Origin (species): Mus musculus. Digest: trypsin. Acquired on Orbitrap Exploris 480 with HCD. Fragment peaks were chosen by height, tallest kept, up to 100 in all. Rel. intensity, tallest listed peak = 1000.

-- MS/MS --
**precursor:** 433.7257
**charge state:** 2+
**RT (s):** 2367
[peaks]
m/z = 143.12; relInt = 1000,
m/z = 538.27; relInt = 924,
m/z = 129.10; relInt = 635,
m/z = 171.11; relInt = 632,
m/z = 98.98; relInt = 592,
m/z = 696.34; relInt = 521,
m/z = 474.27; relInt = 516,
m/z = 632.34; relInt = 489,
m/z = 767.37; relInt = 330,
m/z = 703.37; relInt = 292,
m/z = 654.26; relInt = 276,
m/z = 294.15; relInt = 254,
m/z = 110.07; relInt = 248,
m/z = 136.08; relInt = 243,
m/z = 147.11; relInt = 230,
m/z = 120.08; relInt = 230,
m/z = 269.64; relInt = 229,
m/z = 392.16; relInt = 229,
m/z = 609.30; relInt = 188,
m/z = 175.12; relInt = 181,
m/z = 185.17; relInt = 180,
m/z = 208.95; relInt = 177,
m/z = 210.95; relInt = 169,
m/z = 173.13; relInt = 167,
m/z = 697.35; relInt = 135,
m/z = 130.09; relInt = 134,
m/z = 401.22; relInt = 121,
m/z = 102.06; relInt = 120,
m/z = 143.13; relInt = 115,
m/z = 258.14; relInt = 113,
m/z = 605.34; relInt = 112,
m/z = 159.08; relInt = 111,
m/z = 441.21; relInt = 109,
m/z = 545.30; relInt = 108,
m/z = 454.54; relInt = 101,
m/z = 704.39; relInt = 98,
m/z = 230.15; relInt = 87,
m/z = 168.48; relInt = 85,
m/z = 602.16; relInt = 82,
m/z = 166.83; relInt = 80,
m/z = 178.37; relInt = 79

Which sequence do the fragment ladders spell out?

With m/z 433.7257 and charge 2+, the precursor has a neutral mass of 865.437 Da.

y series read C-terminus first; origin at water plus a proton (19.018):
y1 147.11: +128.09 = K
y2 294.15: +147.04 = M(+15.99)
y3 441.21: +147.06 = F
y4 538.27: +97.06 = P
y5 609.30: +71.03 = A
y6 696.34: +87.04 = S
y7 767.37: +71.03 = A
The gap from the last y ion to the whole peptide (MH+) is 99.07, which corresponds to V

Beginning at a proton (1.007), read the b ions from the N-terminus:
b2 171.11: +170.10 = a gap, perhaps A + V, or G + L/I
b3 258.14: +87.03 = S

Assigned peptide VASAPFM[Oxidation]K, theoretical mass 865.437 Da.

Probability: 99%
Identified fragments: 143.12 a2, 538.27 y4, 129.10 y1-H2O, 171.11 b2, 696.34 y6, 474.27 y4-CH4SO, 632.34 y6-CH4SO, 767.37 y7, 294.15 y2, 147.11 y1, 120.08 F immonium, 269.64 y4++, 392.16 internal-PFM[Oxidation], 609.30 y5, 130.09 y1-NH3, 258.14 b3, 159.08 internal-AS, 441.21 y3, 545.30 y5-CH4SO, 230.15 a3